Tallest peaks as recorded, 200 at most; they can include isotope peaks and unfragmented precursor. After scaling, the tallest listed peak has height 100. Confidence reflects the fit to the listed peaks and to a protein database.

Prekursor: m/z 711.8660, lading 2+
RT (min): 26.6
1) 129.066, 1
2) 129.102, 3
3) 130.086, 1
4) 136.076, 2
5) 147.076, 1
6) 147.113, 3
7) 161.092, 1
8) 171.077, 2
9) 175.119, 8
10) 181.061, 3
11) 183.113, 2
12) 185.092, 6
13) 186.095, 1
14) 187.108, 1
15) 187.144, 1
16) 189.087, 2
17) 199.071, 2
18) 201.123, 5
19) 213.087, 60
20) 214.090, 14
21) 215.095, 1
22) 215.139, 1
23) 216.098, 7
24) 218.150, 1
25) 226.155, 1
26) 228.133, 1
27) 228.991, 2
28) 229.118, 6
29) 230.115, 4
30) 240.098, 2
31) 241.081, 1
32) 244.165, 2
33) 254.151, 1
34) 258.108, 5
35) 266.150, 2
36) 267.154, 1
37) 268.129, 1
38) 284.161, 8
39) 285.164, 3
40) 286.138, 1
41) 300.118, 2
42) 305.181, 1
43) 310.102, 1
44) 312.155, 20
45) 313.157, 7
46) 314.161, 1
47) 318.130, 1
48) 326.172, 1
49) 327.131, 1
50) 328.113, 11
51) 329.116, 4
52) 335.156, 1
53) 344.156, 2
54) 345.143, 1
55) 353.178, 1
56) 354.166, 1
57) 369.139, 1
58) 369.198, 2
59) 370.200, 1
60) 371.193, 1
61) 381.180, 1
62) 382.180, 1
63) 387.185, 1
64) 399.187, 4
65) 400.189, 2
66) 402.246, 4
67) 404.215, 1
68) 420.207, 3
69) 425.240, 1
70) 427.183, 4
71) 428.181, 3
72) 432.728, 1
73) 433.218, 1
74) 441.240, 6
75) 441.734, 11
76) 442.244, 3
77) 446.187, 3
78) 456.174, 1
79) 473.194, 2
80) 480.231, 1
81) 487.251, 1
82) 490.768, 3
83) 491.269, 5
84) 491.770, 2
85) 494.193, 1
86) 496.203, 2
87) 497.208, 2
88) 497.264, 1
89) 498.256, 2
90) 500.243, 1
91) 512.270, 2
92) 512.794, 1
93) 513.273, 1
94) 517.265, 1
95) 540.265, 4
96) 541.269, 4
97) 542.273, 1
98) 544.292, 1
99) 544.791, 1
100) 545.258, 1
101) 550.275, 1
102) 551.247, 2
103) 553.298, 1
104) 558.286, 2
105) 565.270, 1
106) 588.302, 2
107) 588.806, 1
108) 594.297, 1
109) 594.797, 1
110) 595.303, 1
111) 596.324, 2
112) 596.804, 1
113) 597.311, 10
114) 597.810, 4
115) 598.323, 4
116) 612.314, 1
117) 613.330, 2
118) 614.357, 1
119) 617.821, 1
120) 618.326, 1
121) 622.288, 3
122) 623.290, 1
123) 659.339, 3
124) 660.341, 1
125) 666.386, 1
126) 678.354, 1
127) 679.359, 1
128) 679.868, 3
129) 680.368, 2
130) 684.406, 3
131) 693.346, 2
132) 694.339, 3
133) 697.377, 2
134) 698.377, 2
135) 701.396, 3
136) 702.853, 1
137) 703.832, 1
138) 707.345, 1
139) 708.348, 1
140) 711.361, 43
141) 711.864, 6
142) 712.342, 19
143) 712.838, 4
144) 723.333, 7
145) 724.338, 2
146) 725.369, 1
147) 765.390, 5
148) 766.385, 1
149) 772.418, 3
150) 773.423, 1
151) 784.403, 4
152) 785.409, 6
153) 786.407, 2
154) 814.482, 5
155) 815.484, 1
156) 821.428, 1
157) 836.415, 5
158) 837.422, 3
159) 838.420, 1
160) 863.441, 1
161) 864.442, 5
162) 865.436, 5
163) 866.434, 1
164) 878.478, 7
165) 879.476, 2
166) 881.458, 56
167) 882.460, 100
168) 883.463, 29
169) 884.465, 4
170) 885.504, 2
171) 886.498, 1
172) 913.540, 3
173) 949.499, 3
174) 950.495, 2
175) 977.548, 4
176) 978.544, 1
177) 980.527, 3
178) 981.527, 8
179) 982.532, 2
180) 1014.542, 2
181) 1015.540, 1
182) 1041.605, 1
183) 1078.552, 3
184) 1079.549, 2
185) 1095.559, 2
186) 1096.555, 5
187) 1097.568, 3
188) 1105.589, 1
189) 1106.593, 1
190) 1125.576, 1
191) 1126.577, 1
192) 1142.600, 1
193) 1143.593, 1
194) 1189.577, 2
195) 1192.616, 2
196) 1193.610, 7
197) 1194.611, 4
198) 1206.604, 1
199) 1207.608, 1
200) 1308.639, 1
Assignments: {"175.119": "y(1)", "565.270": "y(4)", "678.354": "y(5)", "765.390": "y(6)", "878.478": "y(7)", "977.548": "y(8)", "1105.589": "y(9)", "553.298": "y(9)²⁺", "617.821": "y(10)²⁺", "189.087": "b(2)", "318.130": "b(3)", "446.187": "b(4)", "545.258": "b(5)", "701.396": "y(6)-CH4SO", "814.482": "y(7)-CH4SO", "1041.605": "y(9)-CH4SO", "544.292": "y(9)-H2O²⁺", "544.791": "y(9)-NH3²⁺", "171.077": "b(2)-H2O", "300.118": "b(3)-H2O", "428.181": "b(4)-H2O", "558.286": "b(10)-H2O²⁺", "161.092": "a(2)", "517.265": "a(5)", "679.868": "precursor-CH4SO²⁺", "702.853": "precursor-H2O²⁺", "711.864": "precursor²⁺", "618.326": "y(10)²⁺+i", "679.359": "y(5)+i", "680.368": "precursor-CH4SO²⁺+i", "815.484": "y(7)-CH4SO+i", "879.476": "y(7)+i", "978.544": "y(8)+i", "1106.593": "y(9)+i"}
Best match: TSEQVLSLM(ox)KDR
Match confidence: high, 90%
Not ruled out: none
Formula: C58H103N17O22S | Precursor error: -0.7 ppm | Backbone bonds with an ion: 8 of 11 | Observed mass: 1421.717 Da

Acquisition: Sample details: organism: Metallosphaera javensis and Candidatus Micrarchaeota ARM-1; material: whole cells; treatment: co-culture with symbiont ARM-1. Enzyme: trypsin. Fragmentation: HCD; instrument: Orbitrap Exploris 480.